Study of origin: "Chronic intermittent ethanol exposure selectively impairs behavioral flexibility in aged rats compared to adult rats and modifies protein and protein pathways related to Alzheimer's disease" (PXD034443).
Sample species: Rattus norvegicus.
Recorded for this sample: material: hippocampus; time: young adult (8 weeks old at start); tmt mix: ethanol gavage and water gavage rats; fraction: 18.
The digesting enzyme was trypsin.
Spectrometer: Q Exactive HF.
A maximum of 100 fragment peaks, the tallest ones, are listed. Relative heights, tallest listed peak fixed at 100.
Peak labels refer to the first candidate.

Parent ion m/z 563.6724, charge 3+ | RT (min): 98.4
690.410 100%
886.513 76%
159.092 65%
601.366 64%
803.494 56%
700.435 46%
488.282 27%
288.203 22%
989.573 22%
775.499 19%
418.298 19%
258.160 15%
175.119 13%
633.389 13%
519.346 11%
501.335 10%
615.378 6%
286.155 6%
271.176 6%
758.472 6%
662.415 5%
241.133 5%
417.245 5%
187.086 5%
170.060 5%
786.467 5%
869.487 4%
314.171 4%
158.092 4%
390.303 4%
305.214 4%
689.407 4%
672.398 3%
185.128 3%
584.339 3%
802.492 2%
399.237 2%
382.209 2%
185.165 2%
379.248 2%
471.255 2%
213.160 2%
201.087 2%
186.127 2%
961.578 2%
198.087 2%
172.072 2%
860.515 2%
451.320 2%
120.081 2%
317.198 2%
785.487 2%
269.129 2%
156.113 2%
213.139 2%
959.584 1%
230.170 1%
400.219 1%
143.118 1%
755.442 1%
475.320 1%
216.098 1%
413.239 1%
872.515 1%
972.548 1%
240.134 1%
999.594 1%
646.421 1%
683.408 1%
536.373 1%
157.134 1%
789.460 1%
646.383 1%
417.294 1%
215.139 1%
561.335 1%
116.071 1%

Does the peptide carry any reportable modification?
Yes - a TMTpro tag on the N-terminus.

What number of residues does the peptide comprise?
Its length is 12 residues.

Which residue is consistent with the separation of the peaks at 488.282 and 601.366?
Spacing 113.084 -> leucine or isoleucine (L/I), residue mass 113.084.

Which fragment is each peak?
175.12 y1 +R; 288.20 y2 +L; 417.25 y3 +E; 488.28 y4 +A; 601.37 y5 +L; 700.44 y6 +V; 886.51 y7 +W; 999.59 y8 +I; 418.30 b1 +(+304.21)-L; 519.35 b2 +T; 633.39 b3 +N; 690.41 b4 +G; 803.49 b5 +I; 989.57 b6 +W; 158.09 y1-NH3; 271.18 y2-NH3; 399.24 y3-H2O; 400.22 y3-NH3; 471.26 y4-NH3; 584.34 y5-NH3; 683.41 y6-NH3; 869.49 y7-NH3; 501.34 b2-H2O; 615.38 b3-H2O; 672.40 b4-H2O; 785.49 b5-H2O; 786.47 b5-NH3; 972.55 b6-NH3; 390.30 a1; 662.42 a4; 775.50 a5; 961.58 a6; 157.13 internal-LA-CO; 172.07 internal-NG; 185.13 internal-LA; 185.17 internal-VL-CO; 198.09 internal-TN-H2O; 201.09 internal-AE; 213.16 internal-VL; 216.10 internal-TN; 258.16 internal-WV-CO; 286.16 internal-WV; 314.17 internal-LAE; 413.24 internal-VLAE; 159.09 immonium W; 305.21 intact tag

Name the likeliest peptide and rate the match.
{"(+304.21)-LTNGIWVLAELR": "99%"}

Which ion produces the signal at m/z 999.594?
m/z 999.594 corresponds to y8, i.e. the last 8 residues (IWVLAELR), charge 1+.

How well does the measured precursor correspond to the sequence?
Computed m/z 563.6721, giving +0.5 ppm error.